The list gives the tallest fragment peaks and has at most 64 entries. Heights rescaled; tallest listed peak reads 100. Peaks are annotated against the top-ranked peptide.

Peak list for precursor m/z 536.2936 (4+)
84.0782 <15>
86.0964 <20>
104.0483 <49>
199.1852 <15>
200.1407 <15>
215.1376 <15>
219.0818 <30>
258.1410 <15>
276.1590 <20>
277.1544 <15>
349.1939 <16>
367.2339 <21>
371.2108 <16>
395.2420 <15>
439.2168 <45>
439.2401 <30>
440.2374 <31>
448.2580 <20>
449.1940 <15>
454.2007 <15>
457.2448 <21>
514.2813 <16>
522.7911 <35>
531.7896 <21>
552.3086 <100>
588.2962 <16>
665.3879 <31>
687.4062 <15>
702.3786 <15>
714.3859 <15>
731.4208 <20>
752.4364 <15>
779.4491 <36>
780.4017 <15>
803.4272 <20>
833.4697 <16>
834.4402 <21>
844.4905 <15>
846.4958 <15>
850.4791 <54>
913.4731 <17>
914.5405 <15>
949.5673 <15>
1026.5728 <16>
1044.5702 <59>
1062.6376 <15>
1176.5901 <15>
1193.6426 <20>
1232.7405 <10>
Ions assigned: 276.16 y2 +EK, 439.22 y3 +Y, 552.31 y4 +L, 665.39 y5 +L, 779.45 y6 +N, 850.48 y7 +A, 731.42 b6, 844.49 b7 +L, 531.79 b9(2+) +MS, 258.14 y2-H2O, 714.39 b6-NH3, 1044.57 b9-H2O, 522.79 b9-H2O(2+), 1176.59 b10-NH3, 588.30 b10-H2O(2+), 219.08 int MS, 277.15 int LY, 449.19 int MSMV, 86.10 imm L/I
Best hit: QIKPYTLMSMVANLLYEK, probable
Mass error: +8.8 ppm | Explained intensity: 51% | Source protein: Proteasome subunit beta type-3 (PSMB3, P49720) | Position in protein: 81-98 | Organism: Homo sapiens | Neutral mass: 2141.145 Da | Order not fixed by the main ion series: Q1-T6, M8-S9, M10-V11, E17-K18

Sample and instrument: The biological material was derived from Homo sapiens. Sample conditions: strain: 414C2 induced pluripotent stem cell line; material: cells. The peptides result from digestion with trypsin. Instrument: TripleTOF 5600.